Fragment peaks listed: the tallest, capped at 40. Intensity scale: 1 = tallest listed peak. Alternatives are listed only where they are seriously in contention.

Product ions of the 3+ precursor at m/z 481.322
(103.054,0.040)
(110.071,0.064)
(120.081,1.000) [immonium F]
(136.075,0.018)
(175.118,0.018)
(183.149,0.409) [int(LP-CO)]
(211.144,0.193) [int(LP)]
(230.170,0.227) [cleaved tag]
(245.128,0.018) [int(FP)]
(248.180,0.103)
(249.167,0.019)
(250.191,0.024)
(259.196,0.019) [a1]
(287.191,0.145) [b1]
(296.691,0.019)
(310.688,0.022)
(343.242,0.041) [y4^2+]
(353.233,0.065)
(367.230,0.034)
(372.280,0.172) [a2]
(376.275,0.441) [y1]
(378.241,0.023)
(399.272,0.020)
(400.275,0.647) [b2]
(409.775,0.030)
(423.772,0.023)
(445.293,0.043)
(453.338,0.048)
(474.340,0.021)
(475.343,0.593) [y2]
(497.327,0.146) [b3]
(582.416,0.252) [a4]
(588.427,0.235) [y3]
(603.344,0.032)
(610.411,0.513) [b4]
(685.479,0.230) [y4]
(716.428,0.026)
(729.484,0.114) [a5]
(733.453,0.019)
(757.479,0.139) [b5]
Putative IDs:
1. [TMT6plex]-GLPLFPLVK[TMT6plex] (99%)
Modifications: a TMT 6/10/11-plex tag on the N-terminus and a TMT 6/10/11-plex tag on K9
Formula: C66[13C]8H122N12[15N]2O14
Calculated monoisotopic mass: 1440.9474 Da
Bond coverage: 8 of 8
Protein: Insulin-degrading enzyme (Ide, Q9JHR7)
Precursor neutral mass: 1440.944 Da

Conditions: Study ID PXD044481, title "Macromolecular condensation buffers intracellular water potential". The sample was taken from Mus musculus. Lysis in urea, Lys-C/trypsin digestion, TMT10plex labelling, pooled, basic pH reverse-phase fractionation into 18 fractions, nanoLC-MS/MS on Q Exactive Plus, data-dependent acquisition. Recorded for this sample: material: primary lung fibroblasts; tmt channels: control, hypoosmotic, hyperosmotic, low temperature, high temperature (duplicates) mixed in one run. The sample was digested using trypsin. Precursor fragmentation: HCD.